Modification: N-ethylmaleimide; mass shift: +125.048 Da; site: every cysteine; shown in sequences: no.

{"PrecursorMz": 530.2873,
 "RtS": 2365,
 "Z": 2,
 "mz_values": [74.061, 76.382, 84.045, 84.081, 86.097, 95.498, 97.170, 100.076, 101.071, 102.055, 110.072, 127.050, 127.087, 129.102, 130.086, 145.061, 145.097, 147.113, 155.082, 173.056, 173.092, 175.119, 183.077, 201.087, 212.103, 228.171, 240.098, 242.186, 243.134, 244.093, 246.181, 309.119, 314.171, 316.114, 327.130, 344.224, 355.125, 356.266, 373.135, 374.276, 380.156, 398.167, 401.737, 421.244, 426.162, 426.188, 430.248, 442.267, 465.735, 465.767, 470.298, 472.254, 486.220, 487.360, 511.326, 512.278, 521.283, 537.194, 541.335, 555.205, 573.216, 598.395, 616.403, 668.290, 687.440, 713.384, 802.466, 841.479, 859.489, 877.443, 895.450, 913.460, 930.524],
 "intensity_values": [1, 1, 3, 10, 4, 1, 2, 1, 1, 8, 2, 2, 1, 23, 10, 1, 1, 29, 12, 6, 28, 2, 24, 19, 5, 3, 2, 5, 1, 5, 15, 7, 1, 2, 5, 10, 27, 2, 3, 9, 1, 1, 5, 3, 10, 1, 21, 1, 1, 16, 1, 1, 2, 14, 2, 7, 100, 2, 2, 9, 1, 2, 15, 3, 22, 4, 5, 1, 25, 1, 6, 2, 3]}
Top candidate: EAGDAELKVK (99%)
Modifications: none
Calculated mass: 1058.5608 Da
Cleavages seen: 9 of 9
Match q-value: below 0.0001
Species: Drosophila melanogaster
Observed mass: 1058.560 Da
Order taken from the database: none
Fragment assignments: [(84.045, "imm(E-H2O)"), (84.081, "imm(K-NH3)"), (86.097, "imm(L/I)"), (102.055, "a1"), (129.102, "y1-H2O"), (130.086, "y1-NH3"), (145.061, "internal-GD-CO"), (147.113, "y1"), (173.056, "internal-GD"), (173.092, "a2"), (183.077, "b2-H2O"), (201.087, "b2"), (228.171, "y2-H2O"), (240.098, "b3-H2O"), (242.186, "internal-LK"), (243.134, "internal-EL"), (244.093, "internal-AGD"), (246.181, "y2"), (314.171, "internal-AEL"), (316.114, "internal-DAE"), (344.224, "y6++"), (355.125, "b4-H2O"), (356.266, "y3-H2O"), (373.135, "b4"), (374.276, "y3"), (401.737, "y7++"), (421.244, "y8-H2O++"), (426.162, "b5-H2O"), (430.248, "y8++"), (442.267, "internal-AELK"), (465.767, "y9++"), (470.298, "internal-ELKV"), (487.360, "y4"), (521.283, "precursor-H2O++"), (555.205, "b6-H2O"), (573.216, "b6"), (598.395, "y5-H2O"), (616.403, "y5"), (668.290, "b7-H2O"), (687.440, "y6"), (802.466, "y7"), (841.479, "y8-H2O"), (859.489, "y8"), (895.450, "b9-H2O"), (913.460, "b9"), (930.524, "y9")]

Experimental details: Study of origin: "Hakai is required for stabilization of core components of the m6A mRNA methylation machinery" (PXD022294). Source species: Drosophila melanogaster. Digestion: trypsin. Measured on Q Exactive Plus (HCD).